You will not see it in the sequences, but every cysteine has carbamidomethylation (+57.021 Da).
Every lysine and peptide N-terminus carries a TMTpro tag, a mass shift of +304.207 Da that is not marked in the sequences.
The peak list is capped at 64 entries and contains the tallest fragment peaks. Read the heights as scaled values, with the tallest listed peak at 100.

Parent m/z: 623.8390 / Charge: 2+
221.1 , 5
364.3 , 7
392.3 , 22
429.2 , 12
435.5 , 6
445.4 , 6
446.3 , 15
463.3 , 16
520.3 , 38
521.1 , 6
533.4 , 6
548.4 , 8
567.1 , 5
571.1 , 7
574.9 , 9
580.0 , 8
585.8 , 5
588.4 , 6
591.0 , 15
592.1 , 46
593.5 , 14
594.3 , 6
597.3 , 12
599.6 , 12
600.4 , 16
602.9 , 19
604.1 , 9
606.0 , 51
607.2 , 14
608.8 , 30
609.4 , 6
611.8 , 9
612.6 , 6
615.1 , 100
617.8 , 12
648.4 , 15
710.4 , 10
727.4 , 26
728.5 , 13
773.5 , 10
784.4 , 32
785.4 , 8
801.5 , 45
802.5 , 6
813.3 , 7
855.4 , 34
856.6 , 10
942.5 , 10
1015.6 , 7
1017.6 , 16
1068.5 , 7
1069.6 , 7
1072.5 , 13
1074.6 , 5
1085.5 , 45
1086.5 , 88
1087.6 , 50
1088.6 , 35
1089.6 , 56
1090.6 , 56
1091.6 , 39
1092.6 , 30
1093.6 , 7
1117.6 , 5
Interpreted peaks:
446.3  y4
533.4  y5 +S
727.4  y7 +PP
784.4  y8 +G
855.4  y9 +A
392.3  b1 +S
463.3  b2 +A
520.3  b3 +G
801.5  b6 +PPS
1072.5  b9 +PSS
429.2  y4-NH3
710.4  y7-NH3
445.4  b2-H2O
773.5  a6
615.1  precursor-H2O²⁺
521.1  b3 13C
728.5  y7 13C
785.4  y8 13C
802.5  b6 13C
856.6  y9 13C
Peptide: SAGPPSPSSR, probability 99%
PTMs: only the fixed ones | Elemental formula: C46[13C]7H88N14[15N]2O18 | Calculated monoisotopic mass: 1245.6638 Da | Error: -0.3 ppm | Share of listed intensity explained: 34% | Bond coverage: 6 of 9 | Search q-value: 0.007 | Source protein: Drebrin-like protein (Dbnl, Q9JHL4) | Species: Rattus norvegicus | Precursor neutral mass: 1245.663 Da

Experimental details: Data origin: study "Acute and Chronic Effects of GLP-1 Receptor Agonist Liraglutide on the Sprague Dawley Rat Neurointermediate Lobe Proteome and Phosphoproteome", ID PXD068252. Organism of origin: Rattus norvegicus. Sample details: material: neurointermediate lobe of pituitary; strain: Sprague Dawley; fraction: 10. Protease for the digest: trypsin. Instrument and fragmentation method: Orbitrap Fusion Lumos, CID. The fragment scans are low resolution (about ±0.5 m/z).